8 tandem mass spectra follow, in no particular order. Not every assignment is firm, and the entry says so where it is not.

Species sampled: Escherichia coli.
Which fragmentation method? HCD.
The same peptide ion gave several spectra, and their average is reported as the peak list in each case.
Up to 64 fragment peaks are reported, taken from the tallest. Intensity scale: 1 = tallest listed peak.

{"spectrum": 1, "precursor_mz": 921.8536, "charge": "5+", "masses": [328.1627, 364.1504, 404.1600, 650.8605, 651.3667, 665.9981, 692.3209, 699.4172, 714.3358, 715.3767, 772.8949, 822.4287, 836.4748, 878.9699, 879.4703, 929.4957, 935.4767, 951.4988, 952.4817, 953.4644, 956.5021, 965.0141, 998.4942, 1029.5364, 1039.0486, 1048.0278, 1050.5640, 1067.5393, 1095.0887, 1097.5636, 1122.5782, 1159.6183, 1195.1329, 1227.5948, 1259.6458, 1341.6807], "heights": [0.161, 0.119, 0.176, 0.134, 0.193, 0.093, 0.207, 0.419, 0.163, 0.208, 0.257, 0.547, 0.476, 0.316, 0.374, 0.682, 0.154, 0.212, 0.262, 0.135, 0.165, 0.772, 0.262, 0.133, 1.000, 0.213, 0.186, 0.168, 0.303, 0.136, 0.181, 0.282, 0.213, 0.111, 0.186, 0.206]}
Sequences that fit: {"GSQMQDLTQPQHIN[+0.9840]TMLYEAELFATLVDEHLVDHPGLAVSR": "strong"}
Ion assignments: y7 (699.42) | y8 (836.47) | y9 (951.50) | y10 (1050.56) | y12^2+ (650.86) | y13^2+ (715.38) | y14^2+ (772.89) | y15^2+ (822.43) | y16^2+ (878.97) | y17^2+ (929.50) | y18^2+ (965.01) | y20^2+ (1095.09) | y21^2+ (1159.62) | y22^2+ (1195.13) | y23^2+ (1259.65) | b4 (404.16) | y18-NH3^2+ (956.50) | y19-H2O^2+ (1029.54) | internal YEA (364.15) | y12^2+ isotope (651.37) | y16^2+ isotope (879.47)

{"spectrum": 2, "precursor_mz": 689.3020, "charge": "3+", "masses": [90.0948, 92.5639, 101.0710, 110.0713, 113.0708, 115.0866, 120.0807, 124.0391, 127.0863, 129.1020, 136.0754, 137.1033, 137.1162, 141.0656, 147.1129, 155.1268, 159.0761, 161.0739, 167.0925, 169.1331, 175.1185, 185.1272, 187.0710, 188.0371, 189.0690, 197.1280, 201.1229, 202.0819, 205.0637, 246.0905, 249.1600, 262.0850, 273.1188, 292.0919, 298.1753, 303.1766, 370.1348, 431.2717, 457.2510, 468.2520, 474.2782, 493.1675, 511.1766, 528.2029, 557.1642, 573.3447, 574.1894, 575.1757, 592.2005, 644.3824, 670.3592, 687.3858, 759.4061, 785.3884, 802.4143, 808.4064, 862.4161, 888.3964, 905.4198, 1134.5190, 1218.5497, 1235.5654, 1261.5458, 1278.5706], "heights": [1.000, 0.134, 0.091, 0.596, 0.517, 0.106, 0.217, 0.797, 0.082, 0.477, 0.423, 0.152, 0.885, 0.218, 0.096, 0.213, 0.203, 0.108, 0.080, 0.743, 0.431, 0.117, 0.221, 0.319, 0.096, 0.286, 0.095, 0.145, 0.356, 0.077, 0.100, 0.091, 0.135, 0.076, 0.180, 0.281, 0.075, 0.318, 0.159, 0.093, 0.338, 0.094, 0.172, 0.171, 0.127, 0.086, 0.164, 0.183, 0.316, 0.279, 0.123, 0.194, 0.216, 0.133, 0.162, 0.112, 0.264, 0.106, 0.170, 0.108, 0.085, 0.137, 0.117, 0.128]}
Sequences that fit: {"GMGESN[+0.9840]PVTGN[+0.9840]TC[+57.0215]DNVKQR": "strong"}
Ion assignments: y1 (175.12) | y2 (303.18) | y3 (431.27) | y5 (644.38) | y6 (759.41) | b2 (189.07) | b3 (246.09) | a2 (161.07) | immonium Q (101.07)

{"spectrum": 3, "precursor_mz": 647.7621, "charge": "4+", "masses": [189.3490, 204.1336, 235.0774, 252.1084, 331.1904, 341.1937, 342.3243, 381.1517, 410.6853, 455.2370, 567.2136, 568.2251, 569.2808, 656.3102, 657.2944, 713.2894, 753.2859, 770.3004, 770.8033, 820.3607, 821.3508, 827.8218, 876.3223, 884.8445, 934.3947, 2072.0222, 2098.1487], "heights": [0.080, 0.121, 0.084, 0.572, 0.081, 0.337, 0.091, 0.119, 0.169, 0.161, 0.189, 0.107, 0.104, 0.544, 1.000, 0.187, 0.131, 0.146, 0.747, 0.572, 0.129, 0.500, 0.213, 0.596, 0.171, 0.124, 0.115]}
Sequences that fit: {"HNEAN[+0.9840]GEENRDGTNN[+0.9840]NYSN[+0.9840]NHGK": "weak", "HNEAN[+0.9840]GEENRDGTN[+0.9840]NNYSN[+0.9840]NHGK": "very weak", "HNEAN[+0.9840]GEENRDGTNN[+0.9840]NYSNN[+0.9840]HGK": "very weak"}
These differ only in where the modification sits.
Ion assignments, taking the likeliest candidate: y2 (204.13) | y3 (341.19) | y4 (455.24) | y6 (657.29) | y7 (820.36) | y7^2+ (410.69) | y8 (934.39) | b2 (252.11) | b3 (381.15) | b5 (567.21) | b7 (753.29) | b13^2+ (713.29) | b14^2+ (770.30) | b15^2+ (827.82) | b16^2+ (884.84) | b2-NH3 (235.08) | b10-NH3^2+ (568.23) | b16-NH3^2+ (876.32) | y7 isotope (821.35)

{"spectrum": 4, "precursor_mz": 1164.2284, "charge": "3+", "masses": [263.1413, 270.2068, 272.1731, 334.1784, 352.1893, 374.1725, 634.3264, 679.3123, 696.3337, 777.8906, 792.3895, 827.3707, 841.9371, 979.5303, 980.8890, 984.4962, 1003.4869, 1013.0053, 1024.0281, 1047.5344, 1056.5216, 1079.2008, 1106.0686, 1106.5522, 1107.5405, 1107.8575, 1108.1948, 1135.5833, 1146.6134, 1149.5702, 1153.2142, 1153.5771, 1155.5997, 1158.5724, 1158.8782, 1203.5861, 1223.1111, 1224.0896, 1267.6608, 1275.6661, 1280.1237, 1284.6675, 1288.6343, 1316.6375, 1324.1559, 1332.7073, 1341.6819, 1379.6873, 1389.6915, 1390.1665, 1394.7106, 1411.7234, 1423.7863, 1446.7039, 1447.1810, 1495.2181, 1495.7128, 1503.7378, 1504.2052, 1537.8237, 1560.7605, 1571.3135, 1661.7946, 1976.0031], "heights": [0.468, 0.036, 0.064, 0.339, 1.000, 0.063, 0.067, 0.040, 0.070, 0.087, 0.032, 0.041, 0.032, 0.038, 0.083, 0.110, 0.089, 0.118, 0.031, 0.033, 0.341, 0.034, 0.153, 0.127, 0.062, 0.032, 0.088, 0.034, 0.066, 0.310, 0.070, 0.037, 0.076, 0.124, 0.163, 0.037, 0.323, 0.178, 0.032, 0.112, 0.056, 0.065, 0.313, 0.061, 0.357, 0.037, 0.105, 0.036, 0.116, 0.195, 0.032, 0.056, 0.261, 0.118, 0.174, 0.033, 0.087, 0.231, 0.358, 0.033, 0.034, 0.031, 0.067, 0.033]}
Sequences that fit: {"GISNLNNMAMFSVSGPGMKGMVGMAARVFAAMSR": "strong"}
Ion assignments: y12 (1267.66) | y12^2+ (634.33) | y15^2+ (777.89) | y16^2+ (841.94) | y19^2+ (984.50) | y20^2+ (1013.01) | y21^2+ (1056.52) | y22^2+ (1106.07) | y23^2+ (1149.57) | y24^2+ (1223.11) | y25^2+ (1288.63) | y26^2+ (1324.16) | y27^2+ (1389.69) | y28^2+ (1446.70) | y29^2+ (1503.74) | y32^3+ (1107.54) | b13 (1379.69) | y21-H2O^2+ (1047.53) | y25-NH3^2+ (1280.12) | y29-NH3^2+ (1495.22) | b7-NH3 (696.33) | b8-NH3 (827.37) | precursor-NH3^3+ (1158.57) | internal FSV (334.18) | y22^2+ isotope (1106.55) | y32^3+ isotope (1107.86) | y32^3+ 2nd isotope (1108.19) | y29-NH3^2+ isotope (1495.71)

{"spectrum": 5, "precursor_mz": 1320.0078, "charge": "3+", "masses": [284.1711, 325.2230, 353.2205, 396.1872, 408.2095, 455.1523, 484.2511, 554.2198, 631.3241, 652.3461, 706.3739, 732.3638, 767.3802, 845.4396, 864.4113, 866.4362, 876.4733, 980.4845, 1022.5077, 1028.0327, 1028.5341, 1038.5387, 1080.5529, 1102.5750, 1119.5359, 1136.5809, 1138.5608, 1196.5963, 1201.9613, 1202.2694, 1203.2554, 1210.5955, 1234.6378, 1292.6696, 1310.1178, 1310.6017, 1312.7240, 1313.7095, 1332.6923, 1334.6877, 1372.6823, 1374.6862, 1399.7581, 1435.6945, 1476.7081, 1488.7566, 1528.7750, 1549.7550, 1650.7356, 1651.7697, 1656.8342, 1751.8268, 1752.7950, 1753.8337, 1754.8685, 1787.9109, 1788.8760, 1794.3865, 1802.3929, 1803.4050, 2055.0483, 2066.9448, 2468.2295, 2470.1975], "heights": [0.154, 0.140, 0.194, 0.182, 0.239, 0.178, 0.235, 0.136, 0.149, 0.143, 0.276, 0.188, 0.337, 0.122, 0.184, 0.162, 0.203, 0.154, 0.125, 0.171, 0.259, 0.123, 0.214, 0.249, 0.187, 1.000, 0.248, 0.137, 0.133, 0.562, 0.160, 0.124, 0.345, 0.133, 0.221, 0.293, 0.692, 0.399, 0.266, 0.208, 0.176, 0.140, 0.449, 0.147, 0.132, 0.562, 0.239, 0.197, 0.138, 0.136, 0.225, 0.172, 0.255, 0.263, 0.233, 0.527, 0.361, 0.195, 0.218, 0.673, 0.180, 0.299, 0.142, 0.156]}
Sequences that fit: {"GVPVPP[+15.9949]GC[+57.0215]LIDVNGVPTTNPAVMQESPLGSLLTFAEHK": "moderate", "GVPVP[+15.9949]PGC[+57.0215]LIDVNGVPTTNPAVMQESPLGSLLTFAEHK": "very weak"}
These differ only in where the modification sits.
Ion assignments, taking the likeliest candidate: y2 (284.17) | y4 (484.25) | y5 (631.32) | y6 (732.36) | y7 (845.44) | y10 (1102.58) | y12 (1312.72) | y13 (1399.76) | y14 (1528.78) | y15 (1656.83) | y16 (1787.91) | y19 (2055.05) | y19^2+ (1028.03) | y23 (2468.23) | y23^2+ (1234.64) | y28^2+ (1476.71) | y33^2+ (1754.87) | y34^2+ (1803.41) | b4 (353.22) | b13 (1334.69) | y3-NH3 (396.19) | y9-NH3 (1028.53) | y34-H2O^2+ (1794.39) | b14-NH3 (1374.69) | a4 (325.22) | y12 isotope (1313.71)

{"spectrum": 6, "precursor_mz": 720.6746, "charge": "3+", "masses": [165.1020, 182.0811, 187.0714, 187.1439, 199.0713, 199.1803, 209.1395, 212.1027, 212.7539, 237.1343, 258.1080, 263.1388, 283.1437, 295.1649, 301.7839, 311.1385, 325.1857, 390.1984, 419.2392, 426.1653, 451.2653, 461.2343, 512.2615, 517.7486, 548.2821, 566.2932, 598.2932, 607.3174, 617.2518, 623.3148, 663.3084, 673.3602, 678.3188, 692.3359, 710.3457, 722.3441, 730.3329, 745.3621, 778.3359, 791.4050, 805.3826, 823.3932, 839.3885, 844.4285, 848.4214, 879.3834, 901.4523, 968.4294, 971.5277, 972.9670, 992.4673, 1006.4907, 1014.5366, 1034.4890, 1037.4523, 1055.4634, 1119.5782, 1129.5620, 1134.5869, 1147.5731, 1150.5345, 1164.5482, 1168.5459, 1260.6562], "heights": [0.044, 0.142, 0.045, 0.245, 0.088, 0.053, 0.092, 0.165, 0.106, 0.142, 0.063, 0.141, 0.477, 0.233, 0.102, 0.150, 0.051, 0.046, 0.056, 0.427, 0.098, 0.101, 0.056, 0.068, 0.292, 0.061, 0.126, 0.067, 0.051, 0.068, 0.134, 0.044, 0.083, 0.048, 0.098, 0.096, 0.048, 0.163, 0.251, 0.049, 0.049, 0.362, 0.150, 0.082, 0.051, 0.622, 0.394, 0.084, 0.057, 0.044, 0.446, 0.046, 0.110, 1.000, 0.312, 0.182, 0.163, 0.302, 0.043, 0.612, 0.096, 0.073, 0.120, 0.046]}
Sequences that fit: {"HVTLN[+0.9840]GSEESIITDDERPF": "very strong"}
Ion assignments: y2 (263.14) | y3 (419.24) | y4 (548.28) | y5 (663.31) | y6 (778.34) | y7 (879.38) | y8 (992.47) | b2 (237.13) | b4 (451.27) | b5 (566.29) | b6 (623.31) | b7 (710.35) | b8 (839.39) | b9 (968.43) | b10 (1055.46) | b11 (1168.55) | b7-H2O (692.34) | b10-H2O (1037.45) | b11-H2O (1150.53) | a2 (209.14)

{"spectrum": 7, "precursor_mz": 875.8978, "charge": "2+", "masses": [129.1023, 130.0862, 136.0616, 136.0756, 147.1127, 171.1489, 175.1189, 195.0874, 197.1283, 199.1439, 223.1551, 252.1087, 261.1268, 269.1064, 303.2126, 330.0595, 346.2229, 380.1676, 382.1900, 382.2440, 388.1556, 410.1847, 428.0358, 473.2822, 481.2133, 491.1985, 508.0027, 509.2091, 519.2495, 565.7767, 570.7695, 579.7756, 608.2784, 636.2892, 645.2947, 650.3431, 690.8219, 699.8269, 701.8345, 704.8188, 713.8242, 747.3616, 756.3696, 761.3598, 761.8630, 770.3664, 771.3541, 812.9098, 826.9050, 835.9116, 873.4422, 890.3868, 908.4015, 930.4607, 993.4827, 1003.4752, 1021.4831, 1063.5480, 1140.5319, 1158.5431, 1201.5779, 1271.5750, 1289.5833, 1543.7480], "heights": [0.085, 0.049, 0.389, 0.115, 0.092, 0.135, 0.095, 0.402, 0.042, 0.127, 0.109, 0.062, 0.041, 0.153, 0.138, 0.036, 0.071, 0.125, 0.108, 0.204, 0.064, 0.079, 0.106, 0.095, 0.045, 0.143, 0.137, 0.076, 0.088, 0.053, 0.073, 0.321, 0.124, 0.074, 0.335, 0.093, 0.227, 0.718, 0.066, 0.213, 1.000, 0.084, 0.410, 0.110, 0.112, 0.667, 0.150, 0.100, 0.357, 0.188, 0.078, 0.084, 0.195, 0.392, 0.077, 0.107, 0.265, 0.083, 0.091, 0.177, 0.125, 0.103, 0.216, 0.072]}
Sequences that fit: {"HGGQEVYHIHMH[+79.9663]LL": "very strong"}
Ion assignments: b2 (195.09) | b3 (252.11) | b4 (380.17) | b5 (509.21) | b6 (608.28) | b8 (908.40) | b9 (1021.48) | b10 (1158.54) | b10^2+ (579.78) | b11 (1289.58) | b11^2+ (645.29) | b5-H2O (491.20) | b8-H2O (890.39) | b9-H2O (1003.48) | b10-H2O (1140.53) | b10-H2O^2+ (570.77) | b11-H2O (1271.58) | b11-H2O^2+ (636.29) | a5 (481.21) | a9 (993.48) | precursor-H3PO4^2+ (826.91) | internal IHM (382.19) | internal HIHM (519.25) | immonium Y (136.08)

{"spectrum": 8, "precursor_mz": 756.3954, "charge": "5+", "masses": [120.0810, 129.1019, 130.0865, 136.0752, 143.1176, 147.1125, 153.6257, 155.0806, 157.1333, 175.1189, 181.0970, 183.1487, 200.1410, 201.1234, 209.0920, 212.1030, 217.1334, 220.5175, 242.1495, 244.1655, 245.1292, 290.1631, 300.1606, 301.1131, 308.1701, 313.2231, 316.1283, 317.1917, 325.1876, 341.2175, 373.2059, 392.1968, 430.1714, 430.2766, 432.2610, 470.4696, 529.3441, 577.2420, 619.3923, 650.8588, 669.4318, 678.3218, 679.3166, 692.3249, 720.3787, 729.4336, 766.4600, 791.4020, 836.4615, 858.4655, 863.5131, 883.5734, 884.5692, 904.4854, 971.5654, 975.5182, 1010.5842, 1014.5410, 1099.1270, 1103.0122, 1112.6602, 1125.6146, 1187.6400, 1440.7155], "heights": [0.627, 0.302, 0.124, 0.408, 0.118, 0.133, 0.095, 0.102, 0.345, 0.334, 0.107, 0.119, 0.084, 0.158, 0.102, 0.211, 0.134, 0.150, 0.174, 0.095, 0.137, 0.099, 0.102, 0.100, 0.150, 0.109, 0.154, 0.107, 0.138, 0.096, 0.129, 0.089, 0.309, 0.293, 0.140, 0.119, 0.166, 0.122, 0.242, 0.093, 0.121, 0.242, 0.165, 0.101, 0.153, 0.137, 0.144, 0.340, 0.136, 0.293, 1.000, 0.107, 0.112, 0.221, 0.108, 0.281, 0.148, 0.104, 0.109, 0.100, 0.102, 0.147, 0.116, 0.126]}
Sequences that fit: {"HGLPASDIIAPN[+0.9840]LVELEILC[+57.0215]EHAVNNVEEAVLAAR": "moderate"}
Ion assignments: y1 (175.12) | y3 (317.19) | y4 (430.28) | y5 (529.34) | y7 (729.43) | y8 (858.47) | b3 (308.17) | b7 (678.32) | b8 (791.40) | b9 (904.49) | b10 (975.52) | b13^2+ (650.86) | y3-NH3 (300.16) | b3-H2O (290.16) | b7 isotope (679.32)